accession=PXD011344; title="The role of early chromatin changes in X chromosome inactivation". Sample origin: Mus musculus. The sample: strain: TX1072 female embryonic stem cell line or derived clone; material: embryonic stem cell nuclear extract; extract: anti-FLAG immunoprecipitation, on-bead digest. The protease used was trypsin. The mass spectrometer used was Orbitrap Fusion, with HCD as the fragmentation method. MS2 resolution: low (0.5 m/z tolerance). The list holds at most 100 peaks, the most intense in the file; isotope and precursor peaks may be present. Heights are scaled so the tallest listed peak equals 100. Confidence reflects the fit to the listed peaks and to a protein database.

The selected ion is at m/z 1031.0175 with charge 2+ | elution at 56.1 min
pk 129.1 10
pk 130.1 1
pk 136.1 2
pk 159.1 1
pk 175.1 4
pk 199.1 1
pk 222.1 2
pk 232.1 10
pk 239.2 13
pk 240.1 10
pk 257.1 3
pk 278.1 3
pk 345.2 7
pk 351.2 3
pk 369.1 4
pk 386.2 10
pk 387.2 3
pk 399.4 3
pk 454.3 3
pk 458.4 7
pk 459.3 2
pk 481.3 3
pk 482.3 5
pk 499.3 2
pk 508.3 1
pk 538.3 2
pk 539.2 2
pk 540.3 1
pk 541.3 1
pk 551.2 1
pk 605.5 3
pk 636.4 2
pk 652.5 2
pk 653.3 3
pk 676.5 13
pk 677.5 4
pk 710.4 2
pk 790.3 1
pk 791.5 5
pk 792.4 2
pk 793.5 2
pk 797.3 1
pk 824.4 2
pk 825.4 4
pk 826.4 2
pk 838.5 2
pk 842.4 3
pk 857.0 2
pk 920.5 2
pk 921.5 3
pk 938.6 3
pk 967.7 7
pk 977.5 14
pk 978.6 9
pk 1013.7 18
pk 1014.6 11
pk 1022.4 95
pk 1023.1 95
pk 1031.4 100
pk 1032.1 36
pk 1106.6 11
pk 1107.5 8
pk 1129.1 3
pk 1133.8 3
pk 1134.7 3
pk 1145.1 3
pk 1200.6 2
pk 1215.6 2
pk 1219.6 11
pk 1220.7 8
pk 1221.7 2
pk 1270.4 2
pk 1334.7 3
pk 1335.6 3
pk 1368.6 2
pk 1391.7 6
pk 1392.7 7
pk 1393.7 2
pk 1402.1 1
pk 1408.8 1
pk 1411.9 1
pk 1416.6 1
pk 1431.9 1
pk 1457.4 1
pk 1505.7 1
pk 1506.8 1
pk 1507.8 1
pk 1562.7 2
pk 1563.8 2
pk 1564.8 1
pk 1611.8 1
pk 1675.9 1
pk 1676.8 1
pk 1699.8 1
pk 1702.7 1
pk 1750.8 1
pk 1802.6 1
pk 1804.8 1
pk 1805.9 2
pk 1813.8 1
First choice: QKELGNGDIEGEDAFLLGR - 99%
Modified residues: none
Elemental formula: C88H141N25O32
Monoisotopic mass: 2060.0174 Da
Intensity explained: 46%
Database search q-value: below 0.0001
Protein match: Leucine zipper protein 1 (Luzp1, Q8R4U7)
Organism: Mus musculus
Observed mass: 2060.020 Da
Order taken from the database: Q1-K2, G5-N6
Fragment ions: [(175.1, "y1"), (232.1, "y2"), (239.2, "b2-H2O"), (257.1, "b2"), (345.2, "y3"), (369.1, "b3-NH3"), (386.2, "b3"), (387.2, "b3 M+1"), (458.4, "y4"), (459.3, "y4 M+1"), (481.3, "b4-H2O"), (482.3, "b4-NH3"), (499.3, "b4"), (539.2, "b5-NH3"), (605.5, "y5"), (653.3, "b6-NH3"), (676.5, "y6"), (677.5, "y6 M+1"), (710.4, "b7-NH3"), (791.5, "y7"), (792.4, "y7 M+1"), (824.4, "b8-H2O"), (825.4, "b8-NH3"), (826.4, "b8-NH3 M+1"), (838.5, "y16++"), (842.4, "b8"), (920.5, "y8"), (938.6, "b9-NH3"), (977.5, "y9"), (978.6, "y9 M+1"), (1022.4, "prec-H2O++"), (1106.6, "y10"), (1107.5, "y10 M+1"), (1219.6, "y11"), (1220.7, "y11 M+1"), (1334.7, "y12"), (1335.6, "y12 M+1"), (1391.7, "y13"), (1392.7, "y13 M+1"), (1562.7, "y15"), (1563.8, "y15 M+1")]